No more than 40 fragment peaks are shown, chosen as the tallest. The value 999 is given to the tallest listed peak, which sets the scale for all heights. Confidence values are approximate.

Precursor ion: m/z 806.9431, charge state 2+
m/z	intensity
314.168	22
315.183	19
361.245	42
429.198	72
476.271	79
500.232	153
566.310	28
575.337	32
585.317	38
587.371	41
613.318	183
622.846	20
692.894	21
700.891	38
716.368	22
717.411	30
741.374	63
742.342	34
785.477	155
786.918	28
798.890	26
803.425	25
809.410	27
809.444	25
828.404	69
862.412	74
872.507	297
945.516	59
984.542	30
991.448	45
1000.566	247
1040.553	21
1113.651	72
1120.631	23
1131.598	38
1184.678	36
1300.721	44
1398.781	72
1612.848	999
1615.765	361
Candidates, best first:
  DVVDALQSPLVDK(+86.04)K	good
Monoisotopic mass: 1611.8720 Da
Precursor mass error: -0.2 ppm
Backbone bonds with an ion: 10 of 13
Protein match: Acyl-coenzyme A thioesterase 1 (Acot1, O55137)
Location: 291-304
Protein's organism: Mus musculus
Neutral mass: 1611.872 Da
Ion assignments: b3 (314.17), y2 (361.25), b4 (429.20), y3 (476.27), b5 (500.23), y4 (575.34), b6 (613.32), b7 (741.37), y6 (785.48), b8 (828.40), y7 (872.51), y8 (1000.57), y9 (1113.65), y10 (1184.68), y12 (1398.78)

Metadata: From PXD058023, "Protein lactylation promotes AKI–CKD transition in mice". The biological material was derived from Mus musculus. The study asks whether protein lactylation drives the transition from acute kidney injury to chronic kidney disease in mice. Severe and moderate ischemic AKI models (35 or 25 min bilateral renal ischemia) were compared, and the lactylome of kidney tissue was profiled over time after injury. Protein digestion was performed with trypsin. For these measurements the instrument was timsTOF Pro. Fragments with a clear isotope pattern were recalculated as singly charged ions.